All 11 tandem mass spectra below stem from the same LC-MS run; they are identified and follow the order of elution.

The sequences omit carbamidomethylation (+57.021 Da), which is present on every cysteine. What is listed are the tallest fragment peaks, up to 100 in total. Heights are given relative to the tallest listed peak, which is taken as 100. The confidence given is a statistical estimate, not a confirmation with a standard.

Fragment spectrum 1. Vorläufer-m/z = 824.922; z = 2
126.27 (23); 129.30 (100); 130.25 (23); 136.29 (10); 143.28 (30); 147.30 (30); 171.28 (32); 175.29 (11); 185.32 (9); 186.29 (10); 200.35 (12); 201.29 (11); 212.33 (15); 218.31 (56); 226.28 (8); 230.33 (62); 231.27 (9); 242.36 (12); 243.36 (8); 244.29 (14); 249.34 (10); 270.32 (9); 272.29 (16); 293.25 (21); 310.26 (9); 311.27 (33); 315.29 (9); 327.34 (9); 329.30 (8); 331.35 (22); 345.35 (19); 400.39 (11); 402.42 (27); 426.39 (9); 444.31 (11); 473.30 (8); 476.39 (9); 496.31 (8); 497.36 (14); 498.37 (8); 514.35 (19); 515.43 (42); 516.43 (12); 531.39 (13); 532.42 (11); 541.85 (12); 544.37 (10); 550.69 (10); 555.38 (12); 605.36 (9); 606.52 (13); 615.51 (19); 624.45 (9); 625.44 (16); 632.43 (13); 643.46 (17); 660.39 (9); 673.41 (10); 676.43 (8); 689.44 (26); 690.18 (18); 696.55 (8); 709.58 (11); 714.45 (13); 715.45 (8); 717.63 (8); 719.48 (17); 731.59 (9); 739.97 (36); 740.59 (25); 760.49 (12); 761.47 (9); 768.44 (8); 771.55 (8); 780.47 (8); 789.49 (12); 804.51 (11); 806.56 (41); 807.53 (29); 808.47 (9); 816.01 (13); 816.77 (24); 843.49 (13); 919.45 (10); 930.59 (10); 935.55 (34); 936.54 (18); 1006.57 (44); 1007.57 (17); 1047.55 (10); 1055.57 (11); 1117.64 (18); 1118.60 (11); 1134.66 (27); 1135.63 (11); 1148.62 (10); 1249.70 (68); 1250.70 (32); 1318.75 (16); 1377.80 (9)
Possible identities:
1) AVTKDQAESSTEAIAK (0.99)
Peaks accounted for:
| m/z | ion |
|---|---|
| 129.30 | y1-H2O |
| 143.28 | a2 |
| 147.30 | y1 |
| 171.28 | b2 |
| 218.31 | y2 |
| 244.29 | a3 |
| 272.29 | b3 |
| 331.35 | y3 |
| 400.39 | b4 |
| 402.42 | y4 |
| 497.36 | b5-H2O |
| 515.43 | b5 |
| 516.43 | b5 isotope |
| 531.39 | y5 |
| 625.44 | b6-H2O or y12²⁺ |
| 632.43 | y6 |
| 643.46 | b6 |
| 689.44 | y13²⁺ |
| 696.55 | b7-H2O |
| 714.45 | b7 |
| 715.45 | b7 isotope |
| 719.48 | y7 |
| 739.97 | y14²⁺ |
| 780.47 | y15-H2O²⁺ |
| 789.49 | y8-NH3 or y15²⁺ |
| 806.56 | y8 |
| 816.01 | parent-H2O²⁺ |
| 843.49 | b8 |
| 930.59 | b9 |
| 935.55 | y9 |
| 936.54 | y9 isotope |
| 1006.57 | y10 |
| 1007.57 | y10 isotope |
| 1117.64 | y11-NH3 |
| 1134.66 | y11 |
| 1135.63 | y11 isotope |
| 1249.70 | y12 |
| 1250.70 | y12 isotope |
| 1318.75 | b13 |
| 1377.80 | y13 |

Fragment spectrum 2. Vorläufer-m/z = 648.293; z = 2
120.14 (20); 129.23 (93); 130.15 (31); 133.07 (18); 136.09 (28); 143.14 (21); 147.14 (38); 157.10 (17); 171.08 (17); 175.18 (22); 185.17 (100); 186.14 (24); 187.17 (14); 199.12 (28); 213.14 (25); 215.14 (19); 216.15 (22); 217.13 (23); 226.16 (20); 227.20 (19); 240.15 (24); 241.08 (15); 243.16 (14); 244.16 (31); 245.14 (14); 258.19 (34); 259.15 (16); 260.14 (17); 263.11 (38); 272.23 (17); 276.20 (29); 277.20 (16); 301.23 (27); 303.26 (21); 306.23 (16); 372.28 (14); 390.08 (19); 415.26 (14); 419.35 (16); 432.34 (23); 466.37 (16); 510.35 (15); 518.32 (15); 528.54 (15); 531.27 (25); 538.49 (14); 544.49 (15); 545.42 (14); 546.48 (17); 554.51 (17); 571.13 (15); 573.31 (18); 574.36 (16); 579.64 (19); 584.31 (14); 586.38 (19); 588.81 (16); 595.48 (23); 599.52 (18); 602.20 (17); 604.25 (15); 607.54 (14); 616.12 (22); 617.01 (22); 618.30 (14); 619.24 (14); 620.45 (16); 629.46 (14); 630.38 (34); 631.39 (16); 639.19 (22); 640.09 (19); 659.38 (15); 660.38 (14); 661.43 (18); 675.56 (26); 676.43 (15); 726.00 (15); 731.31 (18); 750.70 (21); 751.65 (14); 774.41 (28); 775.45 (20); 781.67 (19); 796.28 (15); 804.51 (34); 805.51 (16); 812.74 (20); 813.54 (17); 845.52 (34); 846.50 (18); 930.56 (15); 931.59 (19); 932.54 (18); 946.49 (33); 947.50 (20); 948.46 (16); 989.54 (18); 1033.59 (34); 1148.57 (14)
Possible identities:
1) M(ox)DSTANEVEGVK (0.99)
Peaks accounted for:
| m/z | ion |
|---|---|
| 120.14 | a1 |
| 129.23 | y1-H2O |
| 147.14 | y1 |
| 263.11 | b2 |
| 303.26 | y3 |
| 415.26 | y4-NH3 |
| 432.34 | y4 |
| 531.27 | y5 |
| 618.30 | b6-H2O |
| 619.24 | b6-NH3 |
| 660.38 | y6 |
| 774.41 | y7 |
| 845.52 | y8 |
| 846.50 | y8 isotope |
| 946.49 | y9 |
| 947.50 | y9 isotope |
| 1033.59 | y10 |
| 1148.57 | y11 |

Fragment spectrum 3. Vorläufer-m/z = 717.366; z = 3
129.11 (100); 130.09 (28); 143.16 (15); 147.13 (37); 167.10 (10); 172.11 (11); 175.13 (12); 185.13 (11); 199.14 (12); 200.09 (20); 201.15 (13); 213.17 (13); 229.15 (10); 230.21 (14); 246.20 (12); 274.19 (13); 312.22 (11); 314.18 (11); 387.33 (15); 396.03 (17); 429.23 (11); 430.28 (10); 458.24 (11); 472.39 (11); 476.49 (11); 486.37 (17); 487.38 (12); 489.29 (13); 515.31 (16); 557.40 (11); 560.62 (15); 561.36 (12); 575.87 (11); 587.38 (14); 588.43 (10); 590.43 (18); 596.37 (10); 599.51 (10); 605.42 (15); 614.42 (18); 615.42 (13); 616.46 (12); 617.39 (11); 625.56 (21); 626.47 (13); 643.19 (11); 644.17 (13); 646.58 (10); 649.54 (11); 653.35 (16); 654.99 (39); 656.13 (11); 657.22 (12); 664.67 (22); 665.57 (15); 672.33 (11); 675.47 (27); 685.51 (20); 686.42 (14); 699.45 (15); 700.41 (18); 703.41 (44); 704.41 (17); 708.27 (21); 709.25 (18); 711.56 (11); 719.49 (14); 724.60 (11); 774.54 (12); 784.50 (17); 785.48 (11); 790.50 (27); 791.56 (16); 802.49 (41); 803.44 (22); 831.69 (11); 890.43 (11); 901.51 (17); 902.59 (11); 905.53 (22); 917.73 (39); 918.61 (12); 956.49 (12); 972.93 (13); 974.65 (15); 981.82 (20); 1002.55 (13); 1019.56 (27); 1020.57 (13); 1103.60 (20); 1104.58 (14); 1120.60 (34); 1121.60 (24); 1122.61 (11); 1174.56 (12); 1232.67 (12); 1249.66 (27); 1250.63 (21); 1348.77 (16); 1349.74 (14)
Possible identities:
1) STKGDTLVVETNDGKEETVK (0.99)
Peaks accounted for:
| m/z | ion |
|---|---|
| 129.11 | y1-H2O |
| 147.13 | y1 |
| 246.20 | y2 |
| 489.29 | b5 |
| 590.43 | b6 |
| 605.42 | y5 |
| 625.56 | y11²⁺ |
| 654.99 | y18³⁺ |
| 703.41 | b7 |
| 704.41 | b7 isotope |
| 711.56 | parent-H2O³⁺ |
| 724.60 | y13²⁺ |
| 784.50 | b8-H2O |
| 790.50 | y7 |
| 791.56 | y7 isotope |
| 802.49 | b8 |
| 803.44 | b8 isotope |
| 831.69 | y15²⁺ |
| 901.51 | b9 |
| 905.53 | y8 |
| 917.73 | y17²⁺ |
| 981.82 | y18²⁺ |
| 1002.55 | b19²⁺ or y9-NH3 |
| 1019.56 | y9 |
| 1020.57 | y9 isotope |
| 1120.60 | y10 |
| 1121.60 | y10 isotope |
| 1249.66 | y11 |
| 1250.63 | y11 isotope |
| 1348.77 | y12 |
| 1349.74 | y12 isotope |

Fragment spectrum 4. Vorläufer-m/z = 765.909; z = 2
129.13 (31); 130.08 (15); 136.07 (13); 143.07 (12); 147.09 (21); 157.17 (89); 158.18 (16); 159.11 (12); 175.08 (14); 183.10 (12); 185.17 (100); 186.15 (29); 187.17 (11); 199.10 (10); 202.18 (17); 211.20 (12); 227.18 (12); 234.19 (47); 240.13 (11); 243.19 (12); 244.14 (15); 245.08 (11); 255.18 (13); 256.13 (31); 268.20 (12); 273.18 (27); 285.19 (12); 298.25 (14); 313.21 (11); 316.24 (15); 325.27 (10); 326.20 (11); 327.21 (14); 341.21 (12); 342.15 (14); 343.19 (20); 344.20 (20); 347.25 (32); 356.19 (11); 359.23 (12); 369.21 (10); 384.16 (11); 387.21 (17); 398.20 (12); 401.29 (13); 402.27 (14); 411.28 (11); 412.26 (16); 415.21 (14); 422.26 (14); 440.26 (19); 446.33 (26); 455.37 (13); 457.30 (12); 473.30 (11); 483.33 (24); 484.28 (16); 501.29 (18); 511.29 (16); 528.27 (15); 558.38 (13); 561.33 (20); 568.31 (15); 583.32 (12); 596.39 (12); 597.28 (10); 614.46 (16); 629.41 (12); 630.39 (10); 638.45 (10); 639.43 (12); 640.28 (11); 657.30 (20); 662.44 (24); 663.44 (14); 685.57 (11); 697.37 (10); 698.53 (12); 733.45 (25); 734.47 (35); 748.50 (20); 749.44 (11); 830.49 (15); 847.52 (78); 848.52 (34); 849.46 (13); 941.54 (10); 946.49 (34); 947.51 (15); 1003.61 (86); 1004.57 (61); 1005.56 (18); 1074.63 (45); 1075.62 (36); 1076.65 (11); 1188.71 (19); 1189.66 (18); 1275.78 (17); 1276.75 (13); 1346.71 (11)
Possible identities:
1) ALASNAGVNATDVISK (0.99)
Peaks accounted for:
| m/z | ion |
|---|---|
| 129.13 | y1-H2O |
| 147.09 | y1 |
| 157.17 | a2 |
| 185.17 | b2 |
| 234.19 | y2 |
| 256.13 | b3 |
| 325.27 | b4-H2O |
| 343.19 | b4 |
| 347.25 | y3 |
| 440.26 | b5-NH3 |
| 446.33 | y4 |
| 457.30 | b5 |
| 511.29 | b6-NH3 |
| 528.27 | b6 |
| 561.33 | y5 |
| 568.31 | b7-NH3 |
| 638.45 | y13²⁺ |
| 662.44 | y6 |
| 733.45 | y7 |
| 830.49 | y8-NH3 |
| 847.52 | y8 |
| 848.52 | y8 isotope |
| 946.49 | y9 |
| 947.51 | y9 isotope |
| 1003.61 | y10 |
| 1004.57 | y10 isotope |
| 1074.63 | y11 |
| 1075.62 | y11 isotope |
| 1188.71 | y12 |
| 1275.78 | y13 |
| 1276.75 | y13 isotope |
| 1346.71 | y14 |

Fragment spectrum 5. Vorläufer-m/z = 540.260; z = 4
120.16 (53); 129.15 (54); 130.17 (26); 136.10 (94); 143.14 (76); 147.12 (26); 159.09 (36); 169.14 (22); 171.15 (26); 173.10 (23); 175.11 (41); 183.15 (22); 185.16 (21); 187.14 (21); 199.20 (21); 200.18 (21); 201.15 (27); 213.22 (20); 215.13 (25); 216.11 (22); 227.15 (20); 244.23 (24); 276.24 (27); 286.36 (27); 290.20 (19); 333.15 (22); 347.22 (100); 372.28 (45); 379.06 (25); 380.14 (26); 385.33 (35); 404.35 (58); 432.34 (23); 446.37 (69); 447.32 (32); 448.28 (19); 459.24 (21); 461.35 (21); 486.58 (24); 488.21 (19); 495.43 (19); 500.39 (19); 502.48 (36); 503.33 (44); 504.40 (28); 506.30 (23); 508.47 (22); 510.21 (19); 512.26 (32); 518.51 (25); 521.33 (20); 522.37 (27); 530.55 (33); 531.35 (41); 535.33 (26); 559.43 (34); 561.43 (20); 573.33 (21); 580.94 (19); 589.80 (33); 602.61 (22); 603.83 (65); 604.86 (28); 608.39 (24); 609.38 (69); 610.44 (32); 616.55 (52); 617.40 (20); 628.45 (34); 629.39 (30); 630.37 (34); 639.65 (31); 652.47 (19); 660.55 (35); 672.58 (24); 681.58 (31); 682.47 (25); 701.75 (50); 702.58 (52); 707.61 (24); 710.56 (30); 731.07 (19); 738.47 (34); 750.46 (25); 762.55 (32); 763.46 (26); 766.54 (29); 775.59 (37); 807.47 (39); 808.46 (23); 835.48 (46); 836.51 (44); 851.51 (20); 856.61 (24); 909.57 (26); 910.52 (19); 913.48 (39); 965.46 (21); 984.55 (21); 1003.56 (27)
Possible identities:
1) VADPEHDHTGFLTEYVATR (0.99)
Peaks accounted for:
| m/z | ion |
|---|---|
| 120.16 | immonium F |
| 136.10 | immonium Y |
| 143.14 | a2 |
| 171.15 | b2 |
| 175.11 | y1 |
| 276.24 | y2 |
| 286.36 | b3 |
| 347.22 | y3 |
| 446.37 | y4 |
| 512.26 | b5 |
| 530.55 | b10²⁺ |
| 603.83 | b11²⁺ |
| 609.38 | y5 |
| 610.44 | y5 isotope |
| 660.55 | b12²⁺ |
| 738.47 | y6 |
| 775.59 | b14²⁺ |

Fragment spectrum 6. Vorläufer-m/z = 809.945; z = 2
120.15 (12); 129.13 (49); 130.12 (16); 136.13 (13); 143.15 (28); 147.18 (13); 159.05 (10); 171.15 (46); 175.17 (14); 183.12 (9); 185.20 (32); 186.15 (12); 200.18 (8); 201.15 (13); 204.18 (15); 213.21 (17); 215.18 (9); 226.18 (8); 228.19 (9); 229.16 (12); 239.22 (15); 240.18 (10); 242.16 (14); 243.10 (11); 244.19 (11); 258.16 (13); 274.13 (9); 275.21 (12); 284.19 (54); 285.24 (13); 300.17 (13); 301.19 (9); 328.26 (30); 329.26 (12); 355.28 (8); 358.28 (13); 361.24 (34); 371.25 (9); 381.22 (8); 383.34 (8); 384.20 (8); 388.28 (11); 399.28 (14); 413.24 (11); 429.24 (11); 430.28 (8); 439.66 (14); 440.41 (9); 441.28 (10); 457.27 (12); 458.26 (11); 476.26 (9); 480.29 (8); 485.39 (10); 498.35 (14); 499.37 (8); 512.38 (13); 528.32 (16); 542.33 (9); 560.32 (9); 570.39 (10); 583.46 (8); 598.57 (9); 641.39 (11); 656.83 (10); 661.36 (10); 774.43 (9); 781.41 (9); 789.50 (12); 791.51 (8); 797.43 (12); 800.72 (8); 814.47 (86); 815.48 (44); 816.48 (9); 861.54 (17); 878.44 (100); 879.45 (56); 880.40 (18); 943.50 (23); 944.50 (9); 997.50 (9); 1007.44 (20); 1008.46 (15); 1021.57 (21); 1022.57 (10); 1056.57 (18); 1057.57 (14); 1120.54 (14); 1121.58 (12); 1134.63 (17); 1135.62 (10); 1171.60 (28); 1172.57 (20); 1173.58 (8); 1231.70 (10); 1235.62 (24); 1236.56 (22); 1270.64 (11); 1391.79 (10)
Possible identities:
1) KVTGVLCSLTGDLAGK (0.90)
Peaks accounted for:
| m/z | ion |
|---|---|
| 129.13 | y1-H2O |
| 147.18 | y1 |
| 200.18 | a2 |
| 204.18 | y2 |
| 228.19 | b2 |
| 258.16 | y3-NH3 |
| 275.21 | y3 |
| 358.28 | a4 |
| 371.25 | y4-NH3 |
| 388.28 | y4 |
| 457.27 | a5 |
| 485.39 | b5 |
| 542.33 | y6-H2O |
| 560.32 | y6 |
| 570.39 | a6 |
| 598.57 | b6 |
| 661.36 | y7 |
| 774.43 | y8 |
| 861.54 | y9 |
| 1021.57 | y10 |
| 1022.57 | y10 isotope |
| 1134.63 | y11 |
| 1135.62 | y11 isotope |
| 1231.70 | b12 |
| 1391.79 | y14 |

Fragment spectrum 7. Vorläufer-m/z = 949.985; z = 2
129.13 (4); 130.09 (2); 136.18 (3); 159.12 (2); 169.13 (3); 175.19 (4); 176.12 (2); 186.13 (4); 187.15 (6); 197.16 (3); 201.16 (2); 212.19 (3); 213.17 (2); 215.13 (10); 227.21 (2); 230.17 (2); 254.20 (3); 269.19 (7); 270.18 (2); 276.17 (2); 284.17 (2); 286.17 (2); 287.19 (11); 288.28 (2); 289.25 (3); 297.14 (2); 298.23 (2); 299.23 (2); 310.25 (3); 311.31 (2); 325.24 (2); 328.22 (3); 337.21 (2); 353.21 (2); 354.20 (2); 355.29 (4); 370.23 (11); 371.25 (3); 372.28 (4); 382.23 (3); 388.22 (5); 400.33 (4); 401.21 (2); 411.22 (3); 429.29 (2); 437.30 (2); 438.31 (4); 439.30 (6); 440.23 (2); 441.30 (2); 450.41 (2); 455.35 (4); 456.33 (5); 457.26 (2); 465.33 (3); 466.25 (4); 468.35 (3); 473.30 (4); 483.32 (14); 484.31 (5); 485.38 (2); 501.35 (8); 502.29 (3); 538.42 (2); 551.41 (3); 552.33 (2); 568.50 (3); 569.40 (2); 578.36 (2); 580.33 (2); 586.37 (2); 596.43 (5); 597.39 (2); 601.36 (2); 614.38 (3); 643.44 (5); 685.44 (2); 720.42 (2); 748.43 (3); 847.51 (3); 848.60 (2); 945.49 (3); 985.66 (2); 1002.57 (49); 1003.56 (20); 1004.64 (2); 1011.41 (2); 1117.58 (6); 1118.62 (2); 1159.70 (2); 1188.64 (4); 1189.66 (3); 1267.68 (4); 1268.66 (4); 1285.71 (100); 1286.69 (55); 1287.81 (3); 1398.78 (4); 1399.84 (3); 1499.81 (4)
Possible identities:
1) ITGQTIPADGPYFVYTR (0.99)
Peaks accounted for:
| m/z | ion |
|---|---|
| 136.18 | immonium Y |
| 175.19 | y1 |
| 187.15 | a2 |
| 197.16 | b2-H2O |
| 215.13 | b2 |
| 254.20 | b3-H2O |
| 276.17 | y2 |
| 372.28 | a4 |
| 382.23 | b4-H2O |
| 400.33 | b4 |
| 439.30 | y3 |
| 440.23 | y3 isotope |
| 473.30 | a5 |
| 483.32 | b5-H2O |
| 501.35 | b5 |
| 502.29 | b5 isotope |
| 538.42 | y4 |
| 596.43 | b6-H2O |
| 614.38 | b6 |
| 685.44 | y5 |
| 945.49 | y7 |
| 1002.57 | y8 |
| 1003.56 | y8 isotope |
| 1117.58 | y9 |
| 1118.62 | y9 isotope |
| 1188.64 | y10 |
| 1189.66 | y10 isotope |
| 1267.68 | y11-H2O |
| 1268.66 | y11-NH3 |
| 1285.71 | y11 |
| 1286.69 | y11 isotope |
| 1398.78 | y12 |
| 1399.84 | y12 isotope |
| 1499.81 | y13 |

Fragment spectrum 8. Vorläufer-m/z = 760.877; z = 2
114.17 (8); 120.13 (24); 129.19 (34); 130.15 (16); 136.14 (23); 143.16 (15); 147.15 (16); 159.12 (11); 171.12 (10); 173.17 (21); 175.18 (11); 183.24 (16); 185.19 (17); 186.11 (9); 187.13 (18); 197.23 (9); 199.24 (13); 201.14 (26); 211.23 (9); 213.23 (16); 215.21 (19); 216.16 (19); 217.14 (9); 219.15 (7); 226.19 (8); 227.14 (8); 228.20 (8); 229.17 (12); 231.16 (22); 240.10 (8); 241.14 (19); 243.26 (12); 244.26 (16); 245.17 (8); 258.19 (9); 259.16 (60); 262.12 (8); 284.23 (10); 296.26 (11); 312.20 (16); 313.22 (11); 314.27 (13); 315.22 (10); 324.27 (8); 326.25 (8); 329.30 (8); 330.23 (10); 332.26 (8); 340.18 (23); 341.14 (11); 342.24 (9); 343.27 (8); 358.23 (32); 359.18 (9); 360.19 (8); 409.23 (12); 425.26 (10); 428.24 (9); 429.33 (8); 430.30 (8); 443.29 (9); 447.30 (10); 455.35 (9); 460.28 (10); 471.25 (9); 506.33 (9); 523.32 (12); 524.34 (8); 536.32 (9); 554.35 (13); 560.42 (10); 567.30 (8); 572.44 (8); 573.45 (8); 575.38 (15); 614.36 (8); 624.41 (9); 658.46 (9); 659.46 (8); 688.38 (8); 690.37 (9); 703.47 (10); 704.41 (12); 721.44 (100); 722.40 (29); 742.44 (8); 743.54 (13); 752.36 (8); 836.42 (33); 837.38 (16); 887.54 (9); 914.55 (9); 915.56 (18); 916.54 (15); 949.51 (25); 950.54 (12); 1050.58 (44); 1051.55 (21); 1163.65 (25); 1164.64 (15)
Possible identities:
1) EEVLTLDPTNFDK (0.99)
Peaks accounted for:
| m/z | ion |
|---|---|
| 120.13 | immonium F |
| 129.19 | y1-H2O |
| 147.15 | y1 |
| 231.16 | a2 |
| 241.14 | b2-H2O |
| 259.16 | b2 |
| 262.12 | y2 |
| 330.23 | a3 |
| 340.18 | b3-H2O |
| 358.23 | b3 |
| 359.18 | b3 isotope |
| 409.23 | y3 |
| 443.29 | a4 |
| 471.25 | b4 |
| 506.33 | y4-NH3 |
| 523.32 | y4 |
| 554.35 | b5-H2O |
| 572.44 | b5 |
| 624.41 | y5 |
| 704.41 | y6-NH3 |
| 721.44 | y6 |
| 722.40 | y6 isotope |
| 836.42 | y7 |
| 837.38 | y7 isotope |
| 949.51 | y8 |
| 950.54 | y8 isotope |
| 1050.58 | y9 |
| 1051.55 | y9 isotope |
| 1163.65 | y10 |
| 1164.64 | y10 isotope |

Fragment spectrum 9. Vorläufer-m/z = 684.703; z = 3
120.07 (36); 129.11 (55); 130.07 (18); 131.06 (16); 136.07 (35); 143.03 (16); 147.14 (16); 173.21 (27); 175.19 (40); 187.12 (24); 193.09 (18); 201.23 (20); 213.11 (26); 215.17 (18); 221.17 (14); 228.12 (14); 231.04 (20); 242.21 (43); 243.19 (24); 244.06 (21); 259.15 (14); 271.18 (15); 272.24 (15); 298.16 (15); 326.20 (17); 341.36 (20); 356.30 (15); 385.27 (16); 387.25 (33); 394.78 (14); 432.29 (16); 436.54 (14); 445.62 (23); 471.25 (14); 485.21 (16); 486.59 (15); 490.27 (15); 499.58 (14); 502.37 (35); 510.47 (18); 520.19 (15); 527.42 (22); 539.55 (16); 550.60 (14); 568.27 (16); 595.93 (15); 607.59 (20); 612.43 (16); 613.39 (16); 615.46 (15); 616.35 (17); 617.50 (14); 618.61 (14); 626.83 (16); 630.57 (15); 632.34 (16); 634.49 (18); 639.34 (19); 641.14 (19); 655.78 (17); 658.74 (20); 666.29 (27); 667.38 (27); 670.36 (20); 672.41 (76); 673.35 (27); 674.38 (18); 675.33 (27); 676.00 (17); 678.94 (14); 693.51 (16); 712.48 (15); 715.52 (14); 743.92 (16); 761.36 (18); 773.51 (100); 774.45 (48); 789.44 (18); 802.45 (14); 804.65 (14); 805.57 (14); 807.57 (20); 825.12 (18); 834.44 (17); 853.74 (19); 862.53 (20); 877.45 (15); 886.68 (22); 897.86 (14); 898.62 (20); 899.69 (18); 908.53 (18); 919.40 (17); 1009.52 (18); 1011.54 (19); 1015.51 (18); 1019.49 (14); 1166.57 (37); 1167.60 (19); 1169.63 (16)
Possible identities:
1) LQVEHTVTEEITGIDLVR (0.99)
Peaks accounted for:
| m/z | ion |
|---|---|
| 175.19 | y1 |
| 242.21 | b2 |
| 341.36 | b3 |
| 387.25 | y3 |
| 502.37 | y4 |
| 615.46 | y5 |
| 672.41 | y6 |
| 673.35 | y6 isotope |
| 773.51 | y7 |
| 774.45 | y7 isotope |
| 789.44 | b7-H2O |
| 807.57 | b7 |
| 886.68 | y8 |
| 908.53 | b8 |
| 1166.57 | b10 |
| 1167.60 | b10 isotope |

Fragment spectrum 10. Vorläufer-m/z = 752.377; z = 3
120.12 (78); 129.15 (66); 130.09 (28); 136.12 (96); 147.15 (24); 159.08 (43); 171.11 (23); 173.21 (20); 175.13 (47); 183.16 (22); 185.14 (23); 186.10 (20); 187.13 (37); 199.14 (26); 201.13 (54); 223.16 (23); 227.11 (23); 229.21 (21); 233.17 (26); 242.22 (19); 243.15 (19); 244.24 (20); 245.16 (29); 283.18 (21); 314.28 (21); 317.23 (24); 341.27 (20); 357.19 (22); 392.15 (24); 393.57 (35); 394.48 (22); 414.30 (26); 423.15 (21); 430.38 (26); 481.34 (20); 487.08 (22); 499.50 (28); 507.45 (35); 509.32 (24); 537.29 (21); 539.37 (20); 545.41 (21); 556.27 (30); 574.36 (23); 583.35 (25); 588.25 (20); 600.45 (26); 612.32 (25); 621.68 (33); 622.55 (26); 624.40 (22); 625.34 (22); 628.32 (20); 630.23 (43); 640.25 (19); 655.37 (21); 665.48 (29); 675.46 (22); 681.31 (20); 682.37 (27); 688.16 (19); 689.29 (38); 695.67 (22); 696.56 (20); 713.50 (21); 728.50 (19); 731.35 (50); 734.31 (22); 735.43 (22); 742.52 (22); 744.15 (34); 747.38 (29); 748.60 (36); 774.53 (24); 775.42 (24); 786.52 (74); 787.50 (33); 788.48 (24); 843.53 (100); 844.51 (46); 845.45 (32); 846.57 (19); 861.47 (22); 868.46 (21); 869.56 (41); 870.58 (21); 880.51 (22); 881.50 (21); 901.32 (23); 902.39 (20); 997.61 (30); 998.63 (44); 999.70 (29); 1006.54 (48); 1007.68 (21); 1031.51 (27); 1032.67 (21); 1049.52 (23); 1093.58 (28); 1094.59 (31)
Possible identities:
1) DADGKLFNTSLSYGPSGDLLGK (0.99)
Peaks accounted for:
| m/z | ion |
|---|---|
| 120.12 | immonium F |
| 129.15 | y1-H2O |
| 136.12 | immonium Y |
| 147.15 | y1 |
| 159.08 | a2 |
| 187.13 | b2 |
| 244.24 | b5²⁺ |
| 317.23 | y3 |
| 430.38 | y4 |
| 545.41 | y5 |
| 583.35 | b6-NH3 |
| 600.45 | b6 |
| 689.29 | y7 |
| 747.38 | b7 |
| 786.52 | y8 |
| 787.50 | y8 isotope |
| 843.53 | y9 |
| 844.51 | y9 isotope |
| 861.47 | b8 |
| 1006.54 | y10 |
| 1007.68 | y10 isotope |
| 1031.51 | b10-H2O |
| 1032.67 | b10-H2O isotope |
| 1049.52 | b10 |
| 1093.58 | y11 |

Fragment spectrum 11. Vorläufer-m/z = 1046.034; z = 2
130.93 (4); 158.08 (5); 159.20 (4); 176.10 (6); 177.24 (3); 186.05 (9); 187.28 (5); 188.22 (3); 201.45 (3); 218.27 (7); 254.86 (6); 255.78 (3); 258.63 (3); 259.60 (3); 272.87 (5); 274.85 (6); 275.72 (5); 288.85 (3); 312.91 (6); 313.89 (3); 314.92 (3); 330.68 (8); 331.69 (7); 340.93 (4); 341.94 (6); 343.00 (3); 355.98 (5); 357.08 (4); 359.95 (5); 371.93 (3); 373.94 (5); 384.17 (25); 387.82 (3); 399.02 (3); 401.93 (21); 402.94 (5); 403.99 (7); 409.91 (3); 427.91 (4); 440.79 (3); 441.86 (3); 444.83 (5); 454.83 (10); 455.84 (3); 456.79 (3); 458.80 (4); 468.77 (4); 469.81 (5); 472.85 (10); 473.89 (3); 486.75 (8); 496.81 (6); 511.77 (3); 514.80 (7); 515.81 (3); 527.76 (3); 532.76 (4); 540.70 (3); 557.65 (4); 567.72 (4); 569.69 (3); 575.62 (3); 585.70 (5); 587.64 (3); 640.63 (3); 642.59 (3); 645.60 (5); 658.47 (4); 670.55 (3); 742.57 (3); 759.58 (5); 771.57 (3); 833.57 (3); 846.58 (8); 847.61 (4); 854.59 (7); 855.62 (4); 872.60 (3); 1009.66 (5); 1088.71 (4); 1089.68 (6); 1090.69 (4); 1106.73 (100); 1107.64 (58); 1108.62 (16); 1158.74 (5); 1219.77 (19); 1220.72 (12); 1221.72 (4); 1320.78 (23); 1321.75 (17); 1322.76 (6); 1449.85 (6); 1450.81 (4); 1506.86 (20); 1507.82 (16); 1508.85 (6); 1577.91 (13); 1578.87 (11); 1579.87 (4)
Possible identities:
1) ALSEIAGETLPYSNLEEVR (0.99)
Peaks accounted for:
| m/z | ion |
|---|---|
| 642.59 | b7 |
| 645.60 | y5 |
| 742.57 | y6-NH3 |
| 759.58 | y6 |
| 771.57 | b8 |
| 846.58 | y7 |
| 847.61 | y7 isotope |
| 854.59 | b9-H2O |
| 855.62 | b9-H2O isotope |
| 872.60 | b9 |
| 1009.66 | y8 |
| 1088.71 | y9-H2O |
| 1089.68 | y9-NH3 |
| 1090.69 | y9-NH3 isotope |
| 1106.73 | y9 |
| 1107.64 | y9 isotope |
| 1219.77 | y10 |
| 1220.72 | y10 isotope |
| 1320.78 | y11 |
| 1321.75 | y11 isotope |
| 1449.85 | y12 |
| 1450.81 | y12 isotope |
| 1506.86 | y13 |
| 1507.82 | y13 isotope |
| 1577.91 | y14 |
| 1578.87 | y14 isotope |

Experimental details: Sample from Exaiptasia diaphana. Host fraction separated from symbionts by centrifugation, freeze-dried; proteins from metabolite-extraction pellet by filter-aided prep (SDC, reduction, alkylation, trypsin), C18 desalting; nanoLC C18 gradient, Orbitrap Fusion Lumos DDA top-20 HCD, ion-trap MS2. Recorded for this sample: material: host tissue fraction (symbionts removed). Protease for the digest: trypsin. Data were collected with HCD fragmentation on Orbitrap Fusion Lumos. Fragment masses are of low resolution, good to about 0.5 m/z.